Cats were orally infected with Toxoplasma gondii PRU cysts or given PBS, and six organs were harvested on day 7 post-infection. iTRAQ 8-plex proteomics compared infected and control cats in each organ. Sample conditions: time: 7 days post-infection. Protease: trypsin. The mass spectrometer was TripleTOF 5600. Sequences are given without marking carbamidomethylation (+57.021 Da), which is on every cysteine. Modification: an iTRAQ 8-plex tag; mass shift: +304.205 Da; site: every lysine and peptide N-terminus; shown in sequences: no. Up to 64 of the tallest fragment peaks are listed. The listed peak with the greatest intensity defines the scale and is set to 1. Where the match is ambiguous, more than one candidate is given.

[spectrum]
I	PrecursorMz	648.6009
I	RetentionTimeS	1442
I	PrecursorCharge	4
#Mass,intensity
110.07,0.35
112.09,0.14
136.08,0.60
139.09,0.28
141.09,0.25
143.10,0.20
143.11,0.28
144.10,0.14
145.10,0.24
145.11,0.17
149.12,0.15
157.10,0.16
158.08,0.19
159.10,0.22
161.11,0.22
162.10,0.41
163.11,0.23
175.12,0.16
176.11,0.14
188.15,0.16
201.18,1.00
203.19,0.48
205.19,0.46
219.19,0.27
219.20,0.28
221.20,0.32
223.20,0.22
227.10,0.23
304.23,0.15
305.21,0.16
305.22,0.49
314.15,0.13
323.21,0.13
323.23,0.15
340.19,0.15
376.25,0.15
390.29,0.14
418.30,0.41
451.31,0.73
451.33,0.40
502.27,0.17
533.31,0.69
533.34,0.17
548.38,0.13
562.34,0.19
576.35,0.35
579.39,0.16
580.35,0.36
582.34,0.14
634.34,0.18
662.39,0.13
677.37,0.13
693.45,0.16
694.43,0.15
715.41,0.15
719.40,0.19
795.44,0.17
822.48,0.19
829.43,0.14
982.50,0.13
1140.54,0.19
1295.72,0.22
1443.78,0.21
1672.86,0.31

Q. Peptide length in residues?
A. It contains 14 residues.

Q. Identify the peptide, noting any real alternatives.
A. LDADKYENDPELEK (confident)

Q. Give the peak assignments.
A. 136.08 -> Imm-Y; 305.21 -> intact tag; 418.30 -> b1; 451.31 -> y1; 533.31 -> b2; 562.34 -> y2-H2O; 576.35 -> b5 2+; 693.45 -> y3; 719.40 -> b4; 822.48 -> y4; 1443.78 -> b7; 1672.86 -> b9

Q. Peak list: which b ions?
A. b1, b2, b4, b5, b7 and b9.

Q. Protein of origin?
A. Acireductone dioxygenase (ADI1, A0ABI7VQ95), residues 41 to 54.

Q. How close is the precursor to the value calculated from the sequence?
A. Referenced to the computed m/z of 648.6046, the error is -5.8 ppm.